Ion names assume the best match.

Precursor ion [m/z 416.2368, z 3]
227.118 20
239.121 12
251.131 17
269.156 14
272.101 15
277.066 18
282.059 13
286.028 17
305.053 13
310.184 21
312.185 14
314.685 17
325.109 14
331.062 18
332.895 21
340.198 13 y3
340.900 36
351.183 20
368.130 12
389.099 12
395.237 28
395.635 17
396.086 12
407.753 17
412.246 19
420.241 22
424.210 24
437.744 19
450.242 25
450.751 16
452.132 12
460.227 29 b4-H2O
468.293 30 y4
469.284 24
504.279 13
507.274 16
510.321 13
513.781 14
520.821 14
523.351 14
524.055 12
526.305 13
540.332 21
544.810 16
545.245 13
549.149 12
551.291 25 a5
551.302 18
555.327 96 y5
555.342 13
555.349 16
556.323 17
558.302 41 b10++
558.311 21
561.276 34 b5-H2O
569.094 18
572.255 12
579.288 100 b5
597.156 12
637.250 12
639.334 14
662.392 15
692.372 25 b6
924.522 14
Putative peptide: SRFSTLSKAHL (99%)
Formula: C55H91N17O16; Calculated mass: 1245.6830 Da; Precursor mass error: +4.5 ppm; Cleavages seen: 5 of 10; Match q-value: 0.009; Protein: Peroxisomal sarcosine oxidase (Pipox, Q9D826); Position in protein: 380-390; Neutral mass: 1245.689 Da; Order not shown by the fragments: S1-T5, A9-H10

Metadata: The biological material was derived from Mus musculus. Keep in mind that nobody digested this sample with a protease before measuring it. The instrument in this experiment was timsTOF HT.